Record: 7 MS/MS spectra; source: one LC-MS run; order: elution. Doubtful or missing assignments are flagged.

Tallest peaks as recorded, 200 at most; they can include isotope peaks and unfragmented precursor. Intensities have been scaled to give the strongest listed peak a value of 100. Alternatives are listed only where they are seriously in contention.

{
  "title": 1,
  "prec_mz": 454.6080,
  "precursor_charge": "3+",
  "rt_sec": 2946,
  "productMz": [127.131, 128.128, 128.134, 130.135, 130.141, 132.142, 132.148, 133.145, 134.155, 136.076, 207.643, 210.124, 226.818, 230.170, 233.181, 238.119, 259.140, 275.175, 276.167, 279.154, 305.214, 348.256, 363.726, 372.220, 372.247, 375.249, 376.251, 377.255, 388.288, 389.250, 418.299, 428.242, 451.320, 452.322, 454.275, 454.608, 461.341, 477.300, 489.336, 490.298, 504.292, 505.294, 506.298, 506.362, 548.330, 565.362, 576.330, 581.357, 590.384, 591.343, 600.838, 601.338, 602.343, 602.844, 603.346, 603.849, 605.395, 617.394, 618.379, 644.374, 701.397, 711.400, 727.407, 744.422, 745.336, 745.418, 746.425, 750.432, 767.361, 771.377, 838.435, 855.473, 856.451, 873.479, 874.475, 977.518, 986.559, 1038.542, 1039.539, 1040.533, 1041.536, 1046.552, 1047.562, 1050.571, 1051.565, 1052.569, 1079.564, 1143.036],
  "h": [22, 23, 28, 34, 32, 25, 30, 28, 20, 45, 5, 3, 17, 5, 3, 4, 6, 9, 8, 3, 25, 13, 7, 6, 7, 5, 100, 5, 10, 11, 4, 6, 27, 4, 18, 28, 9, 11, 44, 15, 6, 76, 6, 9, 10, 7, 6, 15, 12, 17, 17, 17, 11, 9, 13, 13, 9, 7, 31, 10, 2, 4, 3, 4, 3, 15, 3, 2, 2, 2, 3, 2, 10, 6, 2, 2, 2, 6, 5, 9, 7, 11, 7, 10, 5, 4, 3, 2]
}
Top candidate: [+304.2071]-AIQT[-18.0106]ATTITR
Estimated probability: 80%
Alternatives: something unlisted, probability 20%
Matched peaks:
- 276.167: y2
- 389.250: y3
- 490.298: y4
- 591.343: y5
- 745.418: y7
- 873.479: y8
- 986.559: y9
- 376.251: b1
- 489.336: b2
- 617.394: b3
- 259.140: y2-NH3
- 372.220: y3-NH3
- 644.374: y6-H2O
- 727.407: y7-H2O
- 856.451: y8-NH3
- 428.242: y8-H2O++
- 348.256: a1
- 461.341: a2
- 454.608: p+++
- 305.214: intact tag
- 127.131: tag reporter
- 128.128: tag reporter
- 128.134: tag reporter
- 130.135: tag reporter
- 130.141: tag reporter
- 132.142: tag reporter
- 132.148: tag reporter
- 133.145: tag reporter
- 134.155: tag reporter
- 377.255: b1 13C
- 746.425: y7 13C
- 874.475: y8 13C

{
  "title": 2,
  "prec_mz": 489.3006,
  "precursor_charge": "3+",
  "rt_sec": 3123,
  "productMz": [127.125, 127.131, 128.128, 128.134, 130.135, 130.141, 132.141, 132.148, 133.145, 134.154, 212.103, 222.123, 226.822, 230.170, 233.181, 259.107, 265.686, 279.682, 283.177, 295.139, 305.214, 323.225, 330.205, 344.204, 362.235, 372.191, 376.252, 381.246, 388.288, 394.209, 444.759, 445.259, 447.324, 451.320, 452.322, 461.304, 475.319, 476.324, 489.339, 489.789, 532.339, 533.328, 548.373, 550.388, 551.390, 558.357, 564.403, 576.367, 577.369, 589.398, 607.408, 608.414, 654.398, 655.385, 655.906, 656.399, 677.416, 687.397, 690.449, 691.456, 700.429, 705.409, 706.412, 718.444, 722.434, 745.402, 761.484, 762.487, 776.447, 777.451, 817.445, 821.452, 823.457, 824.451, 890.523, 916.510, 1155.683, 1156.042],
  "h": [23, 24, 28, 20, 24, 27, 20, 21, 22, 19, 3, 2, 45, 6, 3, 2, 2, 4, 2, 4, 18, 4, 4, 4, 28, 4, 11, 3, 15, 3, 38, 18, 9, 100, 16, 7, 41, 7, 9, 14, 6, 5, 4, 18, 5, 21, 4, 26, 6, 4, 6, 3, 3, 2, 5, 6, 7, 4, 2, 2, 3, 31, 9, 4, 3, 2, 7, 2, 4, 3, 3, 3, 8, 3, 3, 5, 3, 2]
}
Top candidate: [+304.2071]-GITEAT[-18.0106]GVK[+304.2071]
Estimated probability: 90%
Alternatives: n/a
Matched peaks:
- 451.320: y1
- 550.388: y2
- 607.408: y3
- 690.449: y4
- 761.484: y5
- 381.246: y5++
- 890.523: y6
- 362.235: b1
- 475.319: b2
- 576.367: b3
- 705.409: b4
- 776.447: b5
- 916.510: b7
- 589.398: y3-H2O
- 558.357: b3-H2O
- 687.397: b4-H2O
- 447.324: a2
- 548.373: a3
- 677.416: a4
- 212.103: AT[-18.0106]G internal
- 305.214: intact tag
- 127.125: tag reporter
- 127.131: tag reporter
- 128.128: tag reporter
- 128.134: tag reporter
- 130.135: tag reporter
- 130.141: tag reporter
- 132.141: tag reporter
- 132.148: tag reporter
- 133.145: tag reporter
- 134.154: tag reporter
- 452.322: y1 13C
- 476.324: b2 13C
- 551.390: y2 13C
- 577.369: b3 13C
- 608.414: y3 13C
- 706.412: b4 13C
- 762.487: y5 13C
- 777.451: b5 13C

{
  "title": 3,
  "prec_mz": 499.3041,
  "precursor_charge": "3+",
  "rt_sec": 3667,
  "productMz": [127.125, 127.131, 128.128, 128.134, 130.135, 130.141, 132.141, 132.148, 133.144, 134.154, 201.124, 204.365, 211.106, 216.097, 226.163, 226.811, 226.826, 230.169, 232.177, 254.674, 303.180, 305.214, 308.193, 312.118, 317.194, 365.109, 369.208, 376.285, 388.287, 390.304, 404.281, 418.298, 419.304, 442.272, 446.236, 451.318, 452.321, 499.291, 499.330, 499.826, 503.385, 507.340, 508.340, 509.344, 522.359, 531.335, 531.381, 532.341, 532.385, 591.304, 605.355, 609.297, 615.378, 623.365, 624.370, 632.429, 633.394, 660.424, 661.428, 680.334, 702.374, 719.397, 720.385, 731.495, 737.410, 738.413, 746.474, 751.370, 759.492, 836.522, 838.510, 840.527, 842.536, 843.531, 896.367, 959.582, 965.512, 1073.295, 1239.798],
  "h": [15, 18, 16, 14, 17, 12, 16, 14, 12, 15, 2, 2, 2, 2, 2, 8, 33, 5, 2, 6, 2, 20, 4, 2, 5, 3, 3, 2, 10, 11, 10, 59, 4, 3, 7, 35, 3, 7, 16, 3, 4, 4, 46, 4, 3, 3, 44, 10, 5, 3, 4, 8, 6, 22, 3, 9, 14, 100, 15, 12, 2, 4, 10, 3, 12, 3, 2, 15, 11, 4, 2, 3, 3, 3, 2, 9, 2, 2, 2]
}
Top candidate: [+304.2071]-LIEVNN[+0.9840]GK[+304.2071]
Estimated probability: 99%
Alternatives: n/a
Matched peaks:
- 451.318: y1
- 226.163: y1++
- 508.340: y2
- 254.674: y2++
- 623.365: y3
- 737.410: y4
- 369.208: y4++
- 965.512: y6
- 418.298: b1
- 531.381: b2
- 660.424: b3
- 759.492: b4
- 605.355: y3-H2O
- 719.397: y4-H2O
- 720.385: y4-NH3
- 390.304: a1
- 503.385: a2
- 632.429: a3
- 731.495: a4
- 305.214: intact tag
- 127.125: tag reporter
- 127.131: tag reporter
- 128.128: tag reporter
- 128.134: tag reporter
- 130.135: tag reporter
- 130.141: tag reporter
- 132.141: tag reporter
- 132.148: tag reporter
- 133.144: tag reporter
- 134.154: tag reporter
- 419.304: b1 13C
- 452.321: y1 13C
- 509.344: y2 13C
- 532.385: b2 13C
- 624.370: y3 13C
- 661.428: b3 13C
- 738.413: y4 13C

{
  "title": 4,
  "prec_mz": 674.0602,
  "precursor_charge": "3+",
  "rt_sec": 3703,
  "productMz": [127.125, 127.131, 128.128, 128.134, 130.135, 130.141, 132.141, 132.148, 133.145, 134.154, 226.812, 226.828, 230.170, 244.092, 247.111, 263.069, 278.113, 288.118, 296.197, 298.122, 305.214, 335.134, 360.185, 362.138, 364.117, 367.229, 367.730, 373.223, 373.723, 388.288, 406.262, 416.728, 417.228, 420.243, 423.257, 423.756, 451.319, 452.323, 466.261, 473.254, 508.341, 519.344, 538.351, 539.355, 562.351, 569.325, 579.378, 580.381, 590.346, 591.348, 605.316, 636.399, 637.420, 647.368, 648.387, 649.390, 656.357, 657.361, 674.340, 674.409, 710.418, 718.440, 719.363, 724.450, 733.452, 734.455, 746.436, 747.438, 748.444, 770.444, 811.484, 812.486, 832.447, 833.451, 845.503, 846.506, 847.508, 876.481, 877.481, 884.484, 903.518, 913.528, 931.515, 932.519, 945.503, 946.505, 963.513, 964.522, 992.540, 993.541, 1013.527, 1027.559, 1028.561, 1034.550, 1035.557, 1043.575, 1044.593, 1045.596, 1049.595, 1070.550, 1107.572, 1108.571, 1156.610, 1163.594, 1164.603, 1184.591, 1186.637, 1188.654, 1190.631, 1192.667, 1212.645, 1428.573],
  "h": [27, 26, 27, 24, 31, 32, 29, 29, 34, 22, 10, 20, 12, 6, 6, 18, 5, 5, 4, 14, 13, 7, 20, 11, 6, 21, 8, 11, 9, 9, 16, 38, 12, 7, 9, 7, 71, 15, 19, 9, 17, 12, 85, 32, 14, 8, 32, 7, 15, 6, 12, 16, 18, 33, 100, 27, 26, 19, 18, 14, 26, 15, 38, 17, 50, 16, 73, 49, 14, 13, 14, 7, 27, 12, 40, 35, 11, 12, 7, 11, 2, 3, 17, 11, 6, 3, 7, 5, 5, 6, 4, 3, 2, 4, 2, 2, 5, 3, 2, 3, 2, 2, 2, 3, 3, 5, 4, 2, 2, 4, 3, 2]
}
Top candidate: [+304.2071]-N[+0.9840]GQNLVITAAPGAGK[+304.2071]
Estimated probability: 98%
Alternatives: n/a
Matched peaks:
- 451.319: y1
- 508.341: y2
- 579.378: y3
- 636.399: y4
- 733.452: y5
- 367.229: y5++
- 420.243: b1
- 605.316: b3
- 719.363: b4
- 832.447: b5
- 931.515: b6
- 1044.593: b7
- 562.351: y3-NH3
- 903.518: a6
- 305.214: intact tag
- 127.125: tag reporter
- 127.131: tag reporter
- 128.128: tag reporter
- 128.134: tag reporter
- 130.135: tag reporter
- 130.141: tag reporter
- 132.141: tag reporter
- 132.148: tag reporter
- 133.145: tag reporter
- 134.154: tag reporter
- 367.730: y5++ 13C
- 452.323: y1 13C
- 580.381: y3 13C
- 734.455: y5 13C
- 833.451: b5 13C
- 932.519: b6 13C
- 1045.596: b7 13C

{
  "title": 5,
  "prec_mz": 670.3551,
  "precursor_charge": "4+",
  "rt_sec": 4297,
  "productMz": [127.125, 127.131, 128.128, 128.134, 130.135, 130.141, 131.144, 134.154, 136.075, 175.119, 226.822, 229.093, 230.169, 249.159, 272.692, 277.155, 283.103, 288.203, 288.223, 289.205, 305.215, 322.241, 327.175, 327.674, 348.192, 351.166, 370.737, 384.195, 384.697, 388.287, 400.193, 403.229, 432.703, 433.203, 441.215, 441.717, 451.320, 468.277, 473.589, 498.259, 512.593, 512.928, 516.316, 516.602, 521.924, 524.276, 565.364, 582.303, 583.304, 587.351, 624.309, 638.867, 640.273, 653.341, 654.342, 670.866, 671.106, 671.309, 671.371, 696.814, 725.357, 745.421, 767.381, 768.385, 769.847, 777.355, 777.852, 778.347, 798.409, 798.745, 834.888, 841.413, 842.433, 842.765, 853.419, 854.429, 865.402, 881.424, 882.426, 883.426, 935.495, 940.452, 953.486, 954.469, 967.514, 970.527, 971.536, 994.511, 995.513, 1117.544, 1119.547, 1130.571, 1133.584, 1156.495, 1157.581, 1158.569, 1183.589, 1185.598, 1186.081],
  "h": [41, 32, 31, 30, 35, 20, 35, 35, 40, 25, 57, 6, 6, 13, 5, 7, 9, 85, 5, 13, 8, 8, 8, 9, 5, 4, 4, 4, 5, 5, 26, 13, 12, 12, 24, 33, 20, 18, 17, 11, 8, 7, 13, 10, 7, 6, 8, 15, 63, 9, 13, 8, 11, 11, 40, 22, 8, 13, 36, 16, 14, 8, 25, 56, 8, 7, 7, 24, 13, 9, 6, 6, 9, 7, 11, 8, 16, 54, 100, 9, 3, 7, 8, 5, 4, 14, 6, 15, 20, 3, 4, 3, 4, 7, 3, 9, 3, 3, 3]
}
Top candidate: [+304.2071]-YDANNIYLATFYSETRK[+304.2071] at M+1
Estimated probability: 90%
Alternatives: n/a
Matched peaks:
- 451.320: y1
- 468.277: b1
- 583.304: b2
- 654.342: b3
- 768.385: b4
- 882.426: b5
- 995.513: b6
- 1158.569: b7
- 865.402: b5-NH3
- 854.429: a5
- 967.514: a6
- 348.192: YLA internal
- 136.075: Imm-Y
- 305.215: intact tag
- 127.125: tag reporter
- 127.131: tag reporter
- 128.128: tag reporter
- 128.134: tag reporter
- 130.135: tag reporter
- 130.141: tag reporter
- 131.144: tag reporter
- 134.154: tag reporter
- 883.426: b5 13C

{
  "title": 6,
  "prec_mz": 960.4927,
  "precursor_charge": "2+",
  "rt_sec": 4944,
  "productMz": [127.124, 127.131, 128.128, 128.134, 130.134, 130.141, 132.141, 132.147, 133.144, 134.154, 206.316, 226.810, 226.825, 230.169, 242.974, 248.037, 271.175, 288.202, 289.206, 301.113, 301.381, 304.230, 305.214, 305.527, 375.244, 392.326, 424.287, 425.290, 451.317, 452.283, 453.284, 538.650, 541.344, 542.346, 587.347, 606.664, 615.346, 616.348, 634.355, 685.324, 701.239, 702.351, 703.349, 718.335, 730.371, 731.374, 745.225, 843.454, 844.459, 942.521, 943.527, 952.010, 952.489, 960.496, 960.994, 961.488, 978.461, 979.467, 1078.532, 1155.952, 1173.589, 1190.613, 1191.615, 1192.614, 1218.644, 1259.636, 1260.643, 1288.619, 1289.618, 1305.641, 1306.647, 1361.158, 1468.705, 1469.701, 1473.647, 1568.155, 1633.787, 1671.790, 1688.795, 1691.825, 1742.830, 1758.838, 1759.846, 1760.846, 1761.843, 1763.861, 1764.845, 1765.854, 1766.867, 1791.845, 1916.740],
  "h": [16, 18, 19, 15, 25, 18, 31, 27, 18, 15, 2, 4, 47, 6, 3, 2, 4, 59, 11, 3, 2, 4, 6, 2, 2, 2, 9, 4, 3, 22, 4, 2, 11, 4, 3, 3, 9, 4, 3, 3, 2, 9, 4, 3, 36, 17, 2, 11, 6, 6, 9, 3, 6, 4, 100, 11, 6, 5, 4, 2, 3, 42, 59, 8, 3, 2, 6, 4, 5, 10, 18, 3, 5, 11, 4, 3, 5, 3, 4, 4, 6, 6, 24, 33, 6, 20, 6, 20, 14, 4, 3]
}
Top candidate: [+304.2071]-FYN[+0.9840]LVFENQGDLR
Estimated probability: 99%
Alternatives: n/a
Matched peaks:
- 288.202: y2
- 702.351: y6
- 978.461: y8
- 1190.613: y10
- 1305.641: y11
- 1468.705: y12
- 452.283: b1
- 615.346: b2
- 730.371: b3
- 843.454: b4
- 942.521: b5
- 1218.644: b7
- 271.175: y2-NH3
- 685.324: y6-NH3
- 1173.589: y10-NH3
- 1288.619: y11-NH3
- 424.287: a1
- 587.347: a2
- 960.496: p++
- 301.113: QGD internal
- 305.214: intact tag
- 127.124: tag reporter
- 127.131: tag reporter
- 128.128: tag reporter
- 128.134: tag reporter
- 130.134: tag reporter
- 130.141: tag reporter
- 132.141: tag reporter
- 132.147: tag reporter
- 133.144: tag reporter
- 134.154: tag reporter
- 289.206: y2 13C
- 425.290: a1 13C
- 453.284: b1 13C
- 616.348: b2 13C
- 703.349: y6 13C
- 731.374: b3 13C
- 844.459: b4 13C
- 979.467: y8 13C
- 1191.615: y10 13C
- 1192.614: y10 13C2
- 1289.618: y11-NH3 13C

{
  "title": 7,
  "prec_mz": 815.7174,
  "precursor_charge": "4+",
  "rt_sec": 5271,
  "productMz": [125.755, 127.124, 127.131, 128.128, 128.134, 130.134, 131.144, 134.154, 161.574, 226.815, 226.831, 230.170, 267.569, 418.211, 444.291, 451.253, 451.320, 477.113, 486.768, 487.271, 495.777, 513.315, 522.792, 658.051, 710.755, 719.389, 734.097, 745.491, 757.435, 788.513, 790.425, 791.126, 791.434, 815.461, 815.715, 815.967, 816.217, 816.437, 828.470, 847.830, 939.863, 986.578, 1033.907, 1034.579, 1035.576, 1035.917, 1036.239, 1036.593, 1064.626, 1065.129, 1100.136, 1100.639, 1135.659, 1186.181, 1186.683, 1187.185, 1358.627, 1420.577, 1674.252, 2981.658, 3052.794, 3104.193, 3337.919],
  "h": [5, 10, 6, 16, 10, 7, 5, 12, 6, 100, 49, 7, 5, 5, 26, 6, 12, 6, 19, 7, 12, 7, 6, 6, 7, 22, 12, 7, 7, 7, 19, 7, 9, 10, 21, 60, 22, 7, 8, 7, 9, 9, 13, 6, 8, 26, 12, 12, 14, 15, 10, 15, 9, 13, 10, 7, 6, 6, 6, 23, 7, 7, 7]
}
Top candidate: [+304.2071]-DIADAVTAAGVEVAK[+304.2071]SEVRLPN[+0.9840]GVLR
Estimated probability: 85%
Alternatives: something unlisted, probability 15%
Matched peaks:
- 444.291: y4
- 986.578: y15++
- 658.051: y15+++
- 1064.626: y17++
- 1100.136: y18++
- 1135.659: y19++
- 757.435: y19+++
- 1186.181: y20++
- 791.126: y20+++
- 847.830: y22+++
- 719.389: b4
- 790.425: b5
- 815.715: p++++
- 127.124: tag reporter
- 127.131: tag reporter
- 128.128: tag reporter
- 128.134: tag reporter
- 130.134: tag reporter
- 131.144: tag reporter
- 134.154: tag reporter
- 791.434: b5 13C
- 815.967: p++++ 13C
- 816.217: p++++ 13C2
- 1065.129: y17++ 13C
- 1100.639: y18++ 13C
- 1186.683: y20++ 13C
- 1187.185: y20++ 13C2

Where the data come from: Cleavage enzyme: trypsin. The instrument in this experiment was Orbitrap Fusion Lumos.